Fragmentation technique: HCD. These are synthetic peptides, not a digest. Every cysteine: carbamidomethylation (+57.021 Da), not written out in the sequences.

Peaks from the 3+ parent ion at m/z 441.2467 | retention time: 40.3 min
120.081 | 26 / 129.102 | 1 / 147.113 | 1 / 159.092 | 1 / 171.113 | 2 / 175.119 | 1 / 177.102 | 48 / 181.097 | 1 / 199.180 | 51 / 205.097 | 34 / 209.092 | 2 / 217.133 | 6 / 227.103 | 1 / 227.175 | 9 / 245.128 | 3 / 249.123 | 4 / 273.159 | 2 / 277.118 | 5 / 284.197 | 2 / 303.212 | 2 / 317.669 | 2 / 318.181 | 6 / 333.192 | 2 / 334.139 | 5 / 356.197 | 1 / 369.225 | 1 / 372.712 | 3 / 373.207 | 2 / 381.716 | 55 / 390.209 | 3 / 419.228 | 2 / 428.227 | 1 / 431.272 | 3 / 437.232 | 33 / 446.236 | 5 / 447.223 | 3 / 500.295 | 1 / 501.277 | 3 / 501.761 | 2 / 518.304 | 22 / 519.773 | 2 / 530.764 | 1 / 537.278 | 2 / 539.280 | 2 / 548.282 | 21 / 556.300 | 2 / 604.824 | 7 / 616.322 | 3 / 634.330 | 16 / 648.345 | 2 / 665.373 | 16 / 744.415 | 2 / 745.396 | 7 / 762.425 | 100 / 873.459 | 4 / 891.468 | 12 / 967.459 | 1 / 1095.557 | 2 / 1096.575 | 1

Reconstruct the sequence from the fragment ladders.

For precursor m/z 441.2467 and charge 3+: neutral mass 1320.718 Da.

y ladder, read from the C-terminal end, beginning with water plus a proton (19.018):
y1 147.113: +128.095 = K
y2 303.212: +156.099 = R
y4 518.304: +215.092 = possibly N + T, or Q + S (order not shown)
y5 665.373: +147.069 = F
y6 762.425: +97.052 = P
y? 1095.557: +333.132 = possibly F + W, or M(+15.99) + W (order not shown)
MH+ - last y ion: 226.17 = a gap consistent with L/I + L/I

We read the b series from the N-terminus, starting from a proton (1.007):
b2 227.175: +226.168 = a gap consistent with L/I + L/I
b3 284.197: +57.022 = G
b? 891.468: +607.271 = unidentified residues
Gap from the last b ion to MH+ - H2O: 412.25 = unidentified residues

Given the precursor mass, the b ion at 284.197 and the y ion at 762.425 break bonds that are 276.11 apart: possibly E + F (order not shown)
Given the precursor mass, the b ion at 891.468 and the y ion at 518.304 break bonds that are 87.04 apart: S
Given the precursor mass, the b ion at 891.468 and the y ion at 303.212 break bonds that are 128.05 apart: Q

Putting the steps together: <gap 226.168>G<gap 276.11>PFSQRK. This is not a full sequence.

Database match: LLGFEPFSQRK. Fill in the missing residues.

226.168 Da is LL, whose residues add up to 226.168.
276.11 Da is FE, whose residues add up to 276.111.
Calculated mass 1320.719 Da; observed 1320.718 Da.

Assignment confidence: 0.99
Peak labels: y6+ = 762.425, y6++ = 381.716, a2+ = 199.180, internal GF-CO = 177.102, internal GF = 205.097, y7-H2O++ = 437.232, imm. F = 120.081, y4+ = 518.304, y9++ = 548.282, y5+ = 665.373, b8+ = 891.468, b2+ = 227.175, y6-NH3+ = 745.396, y10++ = 604.824, internal PF-CO = 217.133, internal LGF = 318.181, internal GFE = 334.139, internal FE = 277.118, y7++ = 446.236, internal FE-CO = 249.123, y6-H2O++ = 372.712, internal PFSQR = 616.322, internal PF = 245.128, y4-NH3+ = 501.277, internal LGFE = 447.223, y8++ = 519.773, y6-NH3++ = 373.207, y9+ = 1095.557, y6-H2O+ = 744.415, y5++ = 333.192, y2+ = 303.212, y9-H2O++ = 539.280, y5-NH3+ = 648.345, internal EP-H2O = 209.092, internal LG = 171.113, b3+ = 284.197, internal EP = 227.103, y1+ = 147.113, y1-H2O+ = 129.102, y4-H2O+ = 500.295